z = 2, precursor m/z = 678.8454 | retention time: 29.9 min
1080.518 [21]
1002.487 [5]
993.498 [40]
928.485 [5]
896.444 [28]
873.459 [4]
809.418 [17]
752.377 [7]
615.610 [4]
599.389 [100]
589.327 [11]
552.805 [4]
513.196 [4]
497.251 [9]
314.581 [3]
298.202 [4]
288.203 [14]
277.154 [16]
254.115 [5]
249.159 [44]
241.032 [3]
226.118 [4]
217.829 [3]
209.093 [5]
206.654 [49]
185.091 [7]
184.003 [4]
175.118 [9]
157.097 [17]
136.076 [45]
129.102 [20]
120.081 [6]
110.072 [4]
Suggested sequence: IYSPSGYTAELR (99%)
Modifications: none | Formula: C61H93N15O20 | Calculated mass: 1355.6721 Da | Intensity explained: 53% | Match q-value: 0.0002 | Protein's organism: Pyrococcus furiosus | Order taken from the database: I1-Y2, G6-Y7, T8-E10
Explained peaks:
136.076,imm(Y)
157.097,internal-SP-CO
175.118,y1
185.091,internal-SP
249.159,a2
277.154,b2
288.203,y2
497.251,y9++
589.327,y5
809.418,y7
896.444,y8
993.498,y9
1080.518,y10

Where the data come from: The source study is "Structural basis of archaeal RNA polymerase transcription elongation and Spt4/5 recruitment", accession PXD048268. Source organism: Pyrococcus furiosus. Sample details: strain: HisOnly; material: His-tag affinity eluate from cell lysate; genotype: plasmid expressing 6xHis-tag only; treatment: pulldown bait: His-tag only (control); time: 12 hours growth; medium: half-strength SME with yeast extract, peptone, pyruvate; setting: 95 °C, anaerobic. The protein sample was treated with trypsin for digestion. Data were collected on Q Exactive HF.